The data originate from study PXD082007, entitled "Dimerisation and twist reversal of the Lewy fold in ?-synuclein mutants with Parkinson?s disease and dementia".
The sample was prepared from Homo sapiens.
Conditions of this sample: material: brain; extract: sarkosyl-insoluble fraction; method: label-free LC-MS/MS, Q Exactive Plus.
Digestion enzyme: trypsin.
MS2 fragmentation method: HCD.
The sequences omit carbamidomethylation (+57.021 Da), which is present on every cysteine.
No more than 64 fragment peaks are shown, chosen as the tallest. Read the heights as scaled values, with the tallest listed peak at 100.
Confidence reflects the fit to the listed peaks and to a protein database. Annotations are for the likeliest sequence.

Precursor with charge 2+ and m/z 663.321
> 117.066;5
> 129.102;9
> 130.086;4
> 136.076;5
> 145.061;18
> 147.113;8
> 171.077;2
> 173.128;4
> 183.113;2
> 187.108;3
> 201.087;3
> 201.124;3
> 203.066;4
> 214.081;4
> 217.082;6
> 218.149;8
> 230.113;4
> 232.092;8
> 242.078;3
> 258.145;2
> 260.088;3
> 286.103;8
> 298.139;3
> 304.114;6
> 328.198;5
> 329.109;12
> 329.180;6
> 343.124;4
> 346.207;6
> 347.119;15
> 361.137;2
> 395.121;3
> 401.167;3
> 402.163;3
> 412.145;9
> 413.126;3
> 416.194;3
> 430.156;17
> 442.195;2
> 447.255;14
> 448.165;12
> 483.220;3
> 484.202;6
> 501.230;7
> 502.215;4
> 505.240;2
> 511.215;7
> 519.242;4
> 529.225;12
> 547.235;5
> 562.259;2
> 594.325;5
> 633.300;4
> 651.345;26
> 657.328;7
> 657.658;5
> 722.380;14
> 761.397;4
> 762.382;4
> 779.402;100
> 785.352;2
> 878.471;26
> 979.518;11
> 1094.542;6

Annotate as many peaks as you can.
147.113 = y1, 218.149 = y2, 346.207 = y3, 447.255 = y4, 594.325 = y5, 651.345 = y6, 722.380 = y7, 779.402 = y8, 878.471 = y9, 979.518 = y10, 1094.542 = y11, 145.061 = b2, 232.092 = b3, 347.119 = b4, 448.165 = b5, 547.235 = b6, 129.102 = y1-H2O, 130.086 = y1-NH3, 201.124 = y2-NH3, 328.198 = y3-H2O, 329.180 = y3-NH3, 761.397 = y8-H2O, 762.382 = y8-NH3, 214.081 = b3-H2O, 329.109 = b4-H2O, 430.156 = b5-H2O, 529.225 = b6-H2O, 117.066 = a2, 519.242 = a6, 203.066 = internal SD, 217.082 = internal DT, 230.113 = internal TQ, 242.078 = internal GSD-H2O, 258.145 = internal TVG, 260.088 = internal GSD, 286.103 = internal SDT-H2O, 304.114 = internal SDT, 361.137 = internal GSDT

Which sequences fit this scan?
SGSDTVGAGFTQAK
Confidence in the match: high
Also possible: -

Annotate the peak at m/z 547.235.
The peak at m/z 547.235 is b6: the first 6 residues (SGSDTV), charge 1+.

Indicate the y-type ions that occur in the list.
y1, y2, y3, y4, y5, y6, y7, y8, y9, y10 and y11.